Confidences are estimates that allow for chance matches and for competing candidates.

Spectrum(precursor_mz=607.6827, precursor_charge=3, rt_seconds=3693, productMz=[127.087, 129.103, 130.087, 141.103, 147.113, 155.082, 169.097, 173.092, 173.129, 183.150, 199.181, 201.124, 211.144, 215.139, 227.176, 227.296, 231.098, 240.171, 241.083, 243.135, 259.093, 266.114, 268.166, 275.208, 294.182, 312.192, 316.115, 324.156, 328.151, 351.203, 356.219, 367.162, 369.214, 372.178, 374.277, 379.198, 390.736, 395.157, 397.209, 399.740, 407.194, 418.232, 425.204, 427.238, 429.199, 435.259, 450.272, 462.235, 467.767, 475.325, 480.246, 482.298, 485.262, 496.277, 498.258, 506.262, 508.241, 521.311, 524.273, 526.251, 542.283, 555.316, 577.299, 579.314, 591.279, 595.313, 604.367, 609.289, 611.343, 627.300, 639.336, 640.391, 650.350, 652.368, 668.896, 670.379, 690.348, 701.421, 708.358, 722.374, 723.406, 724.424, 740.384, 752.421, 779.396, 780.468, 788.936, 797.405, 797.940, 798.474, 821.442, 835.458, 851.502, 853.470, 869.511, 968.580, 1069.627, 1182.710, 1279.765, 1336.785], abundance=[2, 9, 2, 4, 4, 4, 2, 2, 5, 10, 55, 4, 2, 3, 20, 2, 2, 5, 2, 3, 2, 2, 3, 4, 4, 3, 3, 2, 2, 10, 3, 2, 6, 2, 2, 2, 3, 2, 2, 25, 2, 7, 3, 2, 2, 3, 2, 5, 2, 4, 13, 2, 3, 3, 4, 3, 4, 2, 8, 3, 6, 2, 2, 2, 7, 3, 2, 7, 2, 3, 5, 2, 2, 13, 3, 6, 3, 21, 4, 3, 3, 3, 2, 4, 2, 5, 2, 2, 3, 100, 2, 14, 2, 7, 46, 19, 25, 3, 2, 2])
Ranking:
1. IIEEGPITVAPPETVKK (prob. 99%)
Modifications: none
Chemical formula: C83H141N19O26
Calculated mass: 1820.0295 Da
Precursor error: -1.8 ppm
Matched intensity: 80%
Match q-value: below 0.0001
Measured neutral mass: 1820.026 Da
Order not shown by the fragments: none
Peak assignments: {"127.087": "internal-GP-CO", "129.103": "y1-H2O", "130.087": "y1-NH3", "141.103": "internal-AP-CO", "147.113": "y1", "155.082": "internal-GP", "169.097": "internal-AP", "173.129": "internal-TV-CO", "183.150": "internal-PI-CO", "199.181": "a2", "201.124": "internal-TV", "211.144": "internal-PI", "215.139": "internal-IT", "227.176": "b2", "231.098": "internal-ET", "241.083": "internal-EE-H2O", "243.135": "internal-IE", "259.093": "internal-EE", "268.166": "internal-GPI", "275.208": "y2", "294.182": "internal-PIT-H2O", "312.192": "internal-PIT", "316.115": "internal-EEG", "324.156": "internal-PPE", "328.151": "internal-PET", "356.219": "b3", "369.214": "internal-GPIT", "372.178": "internal-IEE", "374.277": "y3", "390.736": "y7-H2O++", "397.209": "internal-EGPI", "399.740": "y7++", "425.204": "internal-PPET", "429.199": "internal-IEEG", "435.259": "y8++", "475.325": "y4", "482.298": "internal-PITVA", "485.262": "b4", "524.273": "b5-H2O", "542.283": "b5", "555.316": "internal-PETVK", "604.367": "y5", "611.343": "a6", "639.336": "b6", "640.391": "y12++", "652.368": "internal-PPETVK", "668.896": "y13++", "701.421": "y6", "724.424": "a7", "752.421": "b7", "780.468": "y7-H2O", "788.936": "y15-H2O++", "797.940": "y15++", "798.474": "y7", "835.458": "b8-H2O", "851.502": "y8-H2O", "853.470": "b8", "869.511": "y8", "968.580": "y9", "1069.627": "y10", "1182.710": "y11", "1279.765": "y12", "1336.785": "y13"}

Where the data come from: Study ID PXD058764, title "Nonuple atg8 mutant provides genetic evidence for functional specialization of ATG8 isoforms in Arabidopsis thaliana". The sample under study is from Arabidopsis thaliana. Proteolytic enzyme: trypsin. Data were collected with HCD fragmentation on Orbitrap Exploris 480.